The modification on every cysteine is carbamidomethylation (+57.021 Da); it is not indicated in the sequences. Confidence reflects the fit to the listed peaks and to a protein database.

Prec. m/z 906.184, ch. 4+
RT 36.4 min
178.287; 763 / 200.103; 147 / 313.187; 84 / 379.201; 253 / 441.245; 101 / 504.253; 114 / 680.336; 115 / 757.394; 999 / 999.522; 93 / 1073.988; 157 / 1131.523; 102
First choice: AQLQAGQPCPLCGSTSHPAVEAYQALEPGVNQSR
Probability: 0.60
Matched peaks: y4 = 504.253 | y7 = 757.394 | y7²⁺ = 379.201 | y9 = 999.522 | b2 = 200.103 | b3 = 313.187 | b4 = 441.245 | b7-NH3 = 680.336

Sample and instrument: The sample comes from Escherichia coli. Sample conditions: run type: fraction series; strain: K12; material: affinity pull-down eluate from cell lysate; genotype: SPA-tagged yacL; treatment: anti-FLAG pull-down, bait YacL; extract: sulfo-SDA crosslinked tryptic peptides, peptide size exclusion fraction; fraction: SEC fraction 07. Enzyme used for proteolysis: trypsin. The experiment used Orbitrap Fusion Lumos as its mass spectrometer.